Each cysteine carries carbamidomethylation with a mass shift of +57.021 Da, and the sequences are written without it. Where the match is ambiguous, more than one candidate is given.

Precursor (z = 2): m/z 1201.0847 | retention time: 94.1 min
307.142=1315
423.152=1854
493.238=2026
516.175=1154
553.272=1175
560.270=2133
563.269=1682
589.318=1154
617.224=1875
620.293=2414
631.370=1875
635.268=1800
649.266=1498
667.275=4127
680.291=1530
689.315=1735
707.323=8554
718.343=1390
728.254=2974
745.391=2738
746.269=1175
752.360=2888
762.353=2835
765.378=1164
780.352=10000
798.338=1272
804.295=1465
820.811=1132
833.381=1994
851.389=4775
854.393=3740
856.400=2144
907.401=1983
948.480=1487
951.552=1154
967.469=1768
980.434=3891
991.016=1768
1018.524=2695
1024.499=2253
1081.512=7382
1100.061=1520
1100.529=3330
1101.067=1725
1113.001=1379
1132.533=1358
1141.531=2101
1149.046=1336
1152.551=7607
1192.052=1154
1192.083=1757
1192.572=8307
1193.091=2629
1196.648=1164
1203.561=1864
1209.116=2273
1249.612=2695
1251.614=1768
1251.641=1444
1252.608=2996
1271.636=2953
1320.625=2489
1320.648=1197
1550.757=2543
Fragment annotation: y5 = 563.27; y6 +G = 620.29; y7 +S = 707.32; y8 +F = 854.39; y9 +L = 967.47; y10 +G = 1024.50; y11 +G = 1081.51; y12 +A = 1152.55; y13 +V = 1251.61; y16 +EGI = 1550.76; y21^2 = 1018.52; y22^2 +Y = 1100.06; b4 = 423.15; b6 +PF = 667.28; b7 +L = 780.35; b8 +A = 851.39; b9 +E = 980.43; b12 +GIV = 1249.61; b13 +A = 1320.65; y7-H2O = 689.32; y23-NH3^2 = 1149.05; b6-H2O = 649.27; b7-H2O = 762.35; b8-H2O = 833.38; b11-H2O = 1132.53; a7 = 752.36; precursor-H2O^2 = 1192.08; precursor-NH3^2 = 1192.57
Ranking:
1) SDYGPFLAEGIVAGGLFSGADETK 99%
Error: +2.6 ppm
Explained intensity: 60%
Bonds covered: 16 of 23
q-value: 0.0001

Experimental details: The biological source of the sample is Adineta vaga. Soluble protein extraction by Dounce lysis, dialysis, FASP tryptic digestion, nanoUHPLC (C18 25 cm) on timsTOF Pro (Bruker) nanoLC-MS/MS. Conditions of this sample: material: whole animal soluble protein extract. Digestion of the proteins employed trypsin. Tandem mass spectra were obtained on timsTOF Pro.